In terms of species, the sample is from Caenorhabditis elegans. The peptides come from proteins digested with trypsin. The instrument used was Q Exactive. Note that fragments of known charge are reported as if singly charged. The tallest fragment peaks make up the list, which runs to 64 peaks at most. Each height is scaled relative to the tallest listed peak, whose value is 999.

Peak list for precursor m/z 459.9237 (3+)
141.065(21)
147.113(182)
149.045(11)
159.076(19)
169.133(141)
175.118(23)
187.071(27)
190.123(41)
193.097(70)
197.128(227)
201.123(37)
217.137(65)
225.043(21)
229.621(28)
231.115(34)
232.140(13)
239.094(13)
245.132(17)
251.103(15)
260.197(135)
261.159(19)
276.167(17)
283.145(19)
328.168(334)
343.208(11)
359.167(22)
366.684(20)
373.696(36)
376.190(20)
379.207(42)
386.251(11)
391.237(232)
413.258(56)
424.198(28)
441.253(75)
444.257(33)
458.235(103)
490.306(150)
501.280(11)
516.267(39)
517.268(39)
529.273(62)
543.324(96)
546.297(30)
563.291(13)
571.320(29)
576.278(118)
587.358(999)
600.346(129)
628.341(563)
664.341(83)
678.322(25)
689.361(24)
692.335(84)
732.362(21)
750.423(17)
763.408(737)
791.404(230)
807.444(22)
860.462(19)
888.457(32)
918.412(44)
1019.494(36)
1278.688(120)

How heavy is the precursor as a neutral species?
In daltons, 1376.749, from (m/z − 1.00728) × 3.

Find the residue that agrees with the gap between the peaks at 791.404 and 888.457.
For a gap of 97.053, the match is proline (P), with residue mass 97.053.

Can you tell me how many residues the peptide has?
Number of residues: 12.

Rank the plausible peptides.
VSRDIGYPVMIK
P(correct): 0.99

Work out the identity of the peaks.
147.113 -> y1, 169.133 -> int. PV-CO, 197.128 -> int. PV, 217.137 -> int. MI-CO, 229.621 -> b4²⁺, 231.115 -> int. VM, 245.132 -> int. MI, 260.197 -> y2, 328.168 -> int. PVM, 343.208 -> b3, 359.167 -> int. SRD, 391.237 -> y3, 441.253 -> int. PVMI, 458.235 -> b4, 490.306 -> y4, 543.324 -> a5, 571.320 -> b5, 587.358 -> y5, 600.346 -> a6, 628.341 -> b6, 750.423 -> y6, 763.408 -> a7, 791.404 -> b7, 807.444 -> y7, 860.462 -> a8, 888.457 -> b8, 1278.688 -> y11

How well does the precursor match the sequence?
From the calculated m/z, 459.9235, an error of +0.5 ppm follows.

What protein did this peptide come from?
Propionyl-CoA carboxylase alpha chain, mitochondrial (pcca-1, Q19842), residues 194 to 205.

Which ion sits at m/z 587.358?
You are looking at y5 at m/z 587.358, which corresponds to the last 5 residues (PVMIK), charge 1+.

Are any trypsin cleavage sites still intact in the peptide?
Yes; the enzyme missed 1, after R3.